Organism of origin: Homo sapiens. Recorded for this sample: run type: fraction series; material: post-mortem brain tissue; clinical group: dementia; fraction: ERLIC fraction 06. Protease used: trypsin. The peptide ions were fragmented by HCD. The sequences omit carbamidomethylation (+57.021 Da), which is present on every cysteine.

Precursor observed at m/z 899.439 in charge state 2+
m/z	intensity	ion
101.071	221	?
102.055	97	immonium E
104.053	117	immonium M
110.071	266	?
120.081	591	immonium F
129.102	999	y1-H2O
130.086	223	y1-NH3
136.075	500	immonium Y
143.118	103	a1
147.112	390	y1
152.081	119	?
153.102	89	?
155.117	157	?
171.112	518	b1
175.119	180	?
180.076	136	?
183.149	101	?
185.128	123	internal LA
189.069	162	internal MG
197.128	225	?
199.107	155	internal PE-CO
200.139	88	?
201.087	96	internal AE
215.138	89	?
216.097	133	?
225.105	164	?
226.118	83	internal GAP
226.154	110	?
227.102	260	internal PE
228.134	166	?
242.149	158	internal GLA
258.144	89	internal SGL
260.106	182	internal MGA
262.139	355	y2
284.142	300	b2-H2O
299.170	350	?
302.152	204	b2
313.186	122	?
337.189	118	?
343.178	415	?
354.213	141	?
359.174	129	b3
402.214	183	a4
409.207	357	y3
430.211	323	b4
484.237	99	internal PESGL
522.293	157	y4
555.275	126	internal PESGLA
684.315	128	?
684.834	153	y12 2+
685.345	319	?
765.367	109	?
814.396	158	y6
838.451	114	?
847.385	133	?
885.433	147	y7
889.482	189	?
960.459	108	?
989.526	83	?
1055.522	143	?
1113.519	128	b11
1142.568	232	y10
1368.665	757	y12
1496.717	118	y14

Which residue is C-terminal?
K = lysine.

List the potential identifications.
[Acetyl]-KMGAPESGLAEYLFDK
Posterior probability: 0.99

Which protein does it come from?
Ferritin heavy chain (FTH1, P02794), residues 158 to 173.

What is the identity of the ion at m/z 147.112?
What appears at m/z 147.112 is y1, namely the last residue (K), charge 1+.